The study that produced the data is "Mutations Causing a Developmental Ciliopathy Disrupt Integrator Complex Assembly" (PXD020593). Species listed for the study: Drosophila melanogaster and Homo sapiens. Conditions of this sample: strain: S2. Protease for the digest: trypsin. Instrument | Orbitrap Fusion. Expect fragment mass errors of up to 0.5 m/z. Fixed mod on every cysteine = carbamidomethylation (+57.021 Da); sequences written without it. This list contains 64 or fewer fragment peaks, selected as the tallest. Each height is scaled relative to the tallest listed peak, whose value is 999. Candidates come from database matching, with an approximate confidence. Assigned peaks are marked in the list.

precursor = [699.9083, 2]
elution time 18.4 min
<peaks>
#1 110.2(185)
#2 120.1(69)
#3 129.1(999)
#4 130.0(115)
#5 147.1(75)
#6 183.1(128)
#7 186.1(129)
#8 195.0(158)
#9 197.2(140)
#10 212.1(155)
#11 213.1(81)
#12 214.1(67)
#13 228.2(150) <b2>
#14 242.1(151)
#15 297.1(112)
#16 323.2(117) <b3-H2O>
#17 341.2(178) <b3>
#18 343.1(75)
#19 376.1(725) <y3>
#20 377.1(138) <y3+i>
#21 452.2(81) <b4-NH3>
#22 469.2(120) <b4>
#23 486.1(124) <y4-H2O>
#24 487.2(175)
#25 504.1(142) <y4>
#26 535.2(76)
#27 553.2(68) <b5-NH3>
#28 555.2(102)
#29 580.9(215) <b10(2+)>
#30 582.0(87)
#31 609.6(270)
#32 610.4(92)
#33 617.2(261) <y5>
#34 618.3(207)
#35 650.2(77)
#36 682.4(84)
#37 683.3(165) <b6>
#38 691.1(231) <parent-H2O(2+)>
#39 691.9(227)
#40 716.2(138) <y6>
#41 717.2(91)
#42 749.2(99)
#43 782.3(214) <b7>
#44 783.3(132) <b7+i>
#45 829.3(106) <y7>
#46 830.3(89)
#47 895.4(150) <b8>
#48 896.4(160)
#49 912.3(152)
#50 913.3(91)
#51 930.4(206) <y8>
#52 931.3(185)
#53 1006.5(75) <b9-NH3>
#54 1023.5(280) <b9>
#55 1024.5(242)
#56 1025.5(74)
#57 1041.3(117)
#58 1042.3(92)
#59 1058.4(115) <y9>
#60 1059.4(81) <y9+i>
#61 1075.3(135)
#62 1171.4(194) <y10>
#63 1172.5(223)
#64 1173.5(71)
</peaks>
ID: KVLQTLVIQHGY (0.99)
Modified residues: none; Formula: C65H107N17O17; Error: -0.7 ppm; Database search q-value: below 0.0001; Protein match: Integrator complex subunit 1 (IntS1, Q9W1C5); Protein positions: 2042-2053; Neutral mass: 1397.802 Da